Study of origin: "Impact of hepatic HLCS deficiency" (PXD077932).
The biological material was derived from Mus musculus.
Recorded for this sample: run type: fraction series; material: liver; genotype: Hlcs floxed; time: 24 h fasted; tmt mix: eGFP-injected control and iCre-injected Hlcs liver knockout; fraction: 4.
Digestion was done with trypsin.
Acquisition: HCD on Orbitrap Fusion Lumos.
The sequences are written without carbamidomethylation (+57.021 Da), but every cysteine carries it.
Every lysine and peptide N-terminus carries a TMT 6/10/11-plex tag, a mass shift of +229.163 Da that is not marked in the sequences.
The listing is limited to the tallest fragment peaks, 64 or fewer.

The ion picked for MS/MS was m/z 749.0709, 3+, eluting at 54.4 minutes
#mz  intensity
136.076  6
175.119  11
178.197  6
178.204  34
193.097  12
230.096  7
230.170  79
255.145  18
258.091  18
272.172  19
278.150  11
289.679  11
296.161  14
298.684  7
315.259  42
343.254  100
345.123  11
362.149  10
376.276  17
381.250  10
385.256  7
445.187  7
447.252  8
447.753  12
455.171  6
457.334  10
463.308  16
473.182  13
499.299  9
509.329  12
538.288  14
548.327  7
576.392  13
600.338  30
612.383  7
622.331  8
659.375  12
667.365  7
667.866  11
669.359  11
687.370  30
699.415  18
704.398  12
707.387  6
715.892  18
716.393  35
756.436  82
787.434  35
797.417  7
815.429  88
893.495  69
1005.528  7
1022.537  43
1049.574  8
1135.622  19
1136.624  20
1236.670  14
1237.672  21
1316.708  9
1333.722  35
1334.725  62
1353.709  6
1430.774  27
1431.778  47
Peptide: IPCSQPPTIEHGSINLPR (firm)
Modified residues: only the fixed ones
Precursor mass error: +0.9 ppm
Matched intensity: 70%
Backbone bonds with an ion: 16 of 17
Protein: Complement factor H (Cfh, P06909)
Residues: 865-882
Measured neutral mass: 2244.191 Da
Stretches of unproven order: P2-C3
Ion assignments: 175.119 -> y1, 230.096 -> internal-PC-28, 230.170 -> whole tag, 255.145 -> y2-17, 258.091 -> internal-PC, 272.172 -> y2, 278.150 -> internal-PPT-18, 296.161 -> internal-PPT, 315.259 -> a1, 343.254 -> b1, 345.123 -> internal-PCS, 385.256 -> y3, 447.252 -> y8^2, 473.182 -> internal-PCSQ, 499.299 -> y4, 538.288 -> internal-PPTIE, 600.338 -> b3, 612.383 -> y5, 659.375 -> a4, 667.365 -> y12^2, 669.359 -> b4-18, 687.370 -> b4, 699.415 -> y6, 715.892 -> y13^2, 756.436 -> y7, 787.434 -> a5, 797.417 -> b5-18, 815.429 -> b5, 893.495 -> y8, 1022.537 -> y9, 1135.622 -> y10, 1136.624 -> y10 iso1, 1236.670 -> y11, 1237.672 -> y11 iso1, 1333.722 -> y12, 1430.774 -> y13